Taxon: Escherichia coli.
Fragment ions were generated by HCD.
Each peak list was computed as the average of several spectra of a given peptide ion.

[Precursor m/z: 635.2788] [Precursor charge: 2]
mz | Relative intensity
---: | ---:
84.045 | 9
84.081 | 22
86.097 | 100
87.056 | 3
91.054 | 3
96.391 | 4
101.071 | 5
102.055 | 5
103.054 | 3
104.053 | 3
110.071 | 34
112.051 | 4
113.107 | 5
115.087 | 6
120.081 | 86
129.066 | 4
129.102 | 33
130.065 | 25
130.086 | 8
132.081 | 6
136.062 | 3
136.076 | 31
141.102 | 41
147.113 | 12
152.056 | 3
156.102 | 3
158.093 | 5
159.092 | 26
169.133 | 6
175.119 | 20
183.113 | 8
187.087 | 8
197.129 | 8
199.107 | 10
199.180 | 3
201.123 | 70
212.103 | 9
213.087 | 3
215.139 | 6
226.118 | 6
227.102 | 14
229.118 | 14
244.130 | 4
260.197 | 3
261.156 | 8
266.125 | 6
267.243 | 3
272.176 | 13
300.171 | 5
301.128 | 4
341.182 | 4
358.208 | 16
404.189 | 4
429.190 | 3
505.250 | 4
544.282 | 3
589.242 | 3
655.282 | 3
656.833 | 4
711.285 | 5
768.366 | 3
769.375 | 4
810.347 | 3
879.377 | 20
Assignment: LWCVFGC(+57.02)GGDR
Reliability: strong, 90%
Mods: carbamidomethylation on C7
Elemental formula: C55H80N16O15S2
Intensity explained: 32%
Source protein: UDP-N-acetylmuramoyl-L-alanyl-D-glutamate--2,6-diaminopimelate ligase (murE, P22188)
Residues: 380-390
Taxon: Escherichia coli
Order taken from the database: L1-W2, C3-C7, G8-D10
Ion assignments: 86.097 is imm. L/I, 120.081 is imm. F, 159.092 is imm. W, 175.119 is y1, 272.176 is a2, 300.171 is b2, 158.093 is y1-NH3, 404.189 is y4